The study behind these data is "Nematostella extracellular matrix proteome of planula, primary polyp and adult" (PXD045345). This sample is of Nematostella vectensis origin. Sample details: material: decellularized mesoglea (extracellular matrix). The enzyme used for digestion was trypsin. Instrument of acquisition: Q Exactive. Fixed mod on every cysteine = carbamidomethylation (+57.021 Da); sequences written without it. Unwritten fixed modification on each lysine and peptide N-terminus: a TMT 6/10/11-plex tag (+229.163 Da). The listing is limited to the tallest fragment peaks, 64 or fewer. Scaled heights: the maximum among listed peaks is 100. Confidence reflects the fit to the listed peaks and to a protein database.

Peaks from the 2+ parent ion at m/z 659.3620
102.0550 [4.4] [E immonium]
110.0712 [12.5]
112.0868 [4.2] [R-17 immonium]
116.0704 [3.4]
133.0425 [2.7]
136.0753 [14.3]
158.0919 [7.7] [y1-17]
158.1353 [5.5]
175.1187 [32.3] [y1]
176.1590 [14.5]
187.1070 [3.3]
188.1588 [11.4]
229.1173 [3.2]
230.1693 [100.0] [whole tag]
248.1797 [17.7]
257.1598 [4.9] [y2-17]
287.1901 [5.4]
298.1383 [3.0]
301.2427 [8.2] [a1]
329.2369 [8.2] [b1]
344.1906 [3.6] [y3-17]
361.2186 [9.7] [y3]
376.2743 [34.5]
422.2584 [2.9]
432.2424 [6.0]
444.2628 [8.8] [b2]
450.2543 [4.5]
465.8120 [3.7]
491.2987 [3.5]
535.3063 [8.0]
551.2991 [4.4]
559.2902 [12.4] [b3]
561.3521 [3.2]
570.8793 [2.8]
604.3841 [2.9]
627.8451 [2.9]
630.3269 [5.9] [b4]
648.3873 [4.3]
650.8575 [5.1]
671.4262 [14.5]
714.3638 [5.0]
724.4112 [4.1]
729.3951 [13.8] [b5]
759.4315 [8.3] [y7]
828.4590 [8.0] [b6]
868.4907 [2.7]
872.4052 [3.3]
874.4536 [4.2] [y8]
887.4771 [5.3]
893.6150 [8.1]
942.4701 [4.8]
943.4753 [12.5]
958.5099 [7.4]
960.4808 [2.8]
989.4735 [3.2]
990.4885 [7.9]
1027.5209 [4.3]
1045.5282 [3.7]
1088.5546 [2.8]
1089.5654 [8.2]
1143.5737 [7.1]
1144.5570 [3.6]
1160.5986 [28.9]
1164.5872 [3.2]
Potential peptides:
#1 VDDAVVESVR (0.99)
Modified residues: only the fixed ones; Explained intensity: 43%; From protein: Uridine 5'-monophosphate synthase (NEMVEDRAFT_v1g81583, A7RH78); Order not shown by the fragments: S8-V9